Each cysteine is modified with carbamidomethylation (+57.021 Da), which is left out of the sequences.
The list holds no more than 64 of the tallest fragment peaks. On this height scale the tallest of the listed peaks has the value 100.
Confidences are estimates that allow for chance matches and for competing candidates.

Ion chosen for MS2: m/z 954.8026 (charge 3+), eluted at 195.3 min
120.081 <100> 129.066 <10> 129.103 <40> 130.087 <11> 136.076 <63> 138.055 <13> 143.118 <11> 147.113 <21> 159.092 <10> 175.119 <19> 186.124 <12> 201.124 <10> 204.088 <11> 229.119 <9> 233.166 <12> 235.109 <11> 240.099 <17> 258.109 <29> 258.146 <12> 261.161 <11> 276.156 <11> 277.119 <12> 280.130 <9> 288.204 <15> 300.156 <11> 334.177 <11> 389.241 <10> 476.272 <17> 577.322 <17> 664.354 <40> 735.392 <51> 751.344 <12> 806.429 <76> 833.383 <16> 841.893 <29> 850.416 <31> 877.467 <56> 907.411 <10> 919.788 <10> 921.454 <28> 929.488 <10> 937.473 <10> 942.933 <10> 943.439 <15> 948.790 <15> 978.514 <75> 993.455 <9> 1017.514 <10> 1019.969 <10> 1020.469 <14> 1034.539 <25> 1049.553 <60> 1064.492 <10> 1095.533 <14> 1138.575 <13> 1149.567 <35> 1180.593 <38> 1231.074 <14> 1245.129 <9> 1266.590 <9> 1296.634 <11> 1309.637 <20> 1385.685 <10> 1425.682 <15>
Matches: {"EKLCYVALDFEQEMQTAAASTSLEK": 0.99}
Modified residues: only the fixed ones | Chemical formula: C123H196N30O44S2 | Calculated monoisotopic mass: 2861.3463 Da | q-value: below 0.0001 | Protein match: Actin, muscle-type A2 (P07837) | Residues: 215-239 | Species: Bombyx mori | Neutral mass: 2861.386 Da
Peak annotations: [(120.08, "imm. F"), (806.43, "y8"), (978.51, "y10"), (136.08, "imm. Y"), (877.47, "y9"), (735.39, "y7"), (129.10, "y1-H2O"), (664.35, "y6"), (258.11, "int(EQ)"), (147.11, "y1"), (476.27, "y4"), (577.32, "y5"), (240.10, "int(EQ-H2O)"), (948.79, "precursor-H2O+++"), (943.44, "y17++"), (1020.47, "b17-NH3++"), (277.12, "int(FE)"), (258.15, "b2"), (130.09, "y1-NH3"), (300.16, "int(ALD)"), (334.18, "int(YVA)"), (276.16, "y2"), (942.93, "b15++"), (1064.49, "b18++"), (201.12, "int(SL)"), (1019.97, "b17-H2O++"), (389.24, "y3"), (229.12, "int(LD)"), (993.46, "b16++")]

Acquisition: The origin of the sample is Bombyx mori. Silkworm proteins, HILIC-enriched and trypsin-digested in solution (or gel bands in-gel digested), run on an Ultimate 3000 nano-HPLC with PepMap precolumn and a Q Exactive HF by LC-MS/MS. Conditions of this sample: extract: HILIC glycopeptide enrichment, trypsin in-solution digest. Digest: trypsin. The peptide ions were fragmented by HCD; the mass spectrometer was Q Exactive HF.